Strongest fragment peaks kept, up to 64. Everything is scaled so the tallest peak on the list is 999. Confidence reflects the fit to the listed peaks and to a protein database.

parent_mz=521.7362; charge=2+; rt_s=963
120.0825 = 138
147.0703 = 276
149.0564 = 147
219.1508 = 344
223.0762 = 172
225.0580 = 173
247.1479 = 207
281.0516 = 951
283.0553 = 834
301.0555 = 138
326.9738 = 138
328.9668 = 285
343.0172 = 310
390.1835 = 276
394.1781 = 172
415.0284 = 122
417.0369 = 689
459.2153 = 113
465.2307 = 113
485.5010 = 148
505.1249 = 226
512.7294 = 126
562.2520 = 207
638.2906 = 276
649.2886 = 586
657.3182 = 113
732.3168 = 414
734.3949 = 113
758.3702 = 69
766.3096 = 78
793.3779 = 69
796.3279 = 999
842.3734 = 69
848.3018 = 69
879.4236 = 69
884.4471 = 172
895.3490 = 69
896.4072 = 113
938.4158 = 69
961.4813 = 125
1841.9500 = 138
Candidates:
1. FVM(ox)SGDGEGK (90%)
Mass error: +13.5 ppm; Share of listed intensity explained: 26%; Backbone bonds with an ion: 3 of 9; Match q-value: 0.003; Residues the ladder does not order: F1-V2, G5-K10
Ions assigned: {"120.0825": "immonium F", "219.1508": "a2", "247.1479": "b2", "512.7294": "precursor-18^2", "562.2520": "y6", "649.2886": "y7", "796.3279": "y8"}

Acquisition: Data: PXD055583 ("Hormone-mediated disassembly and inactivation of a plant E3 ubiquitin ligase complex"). Organism of origin: Arabidopsis thaliana. Enzyme used for proteolysis: trypsin. Which instrument? TripleTOF 5600.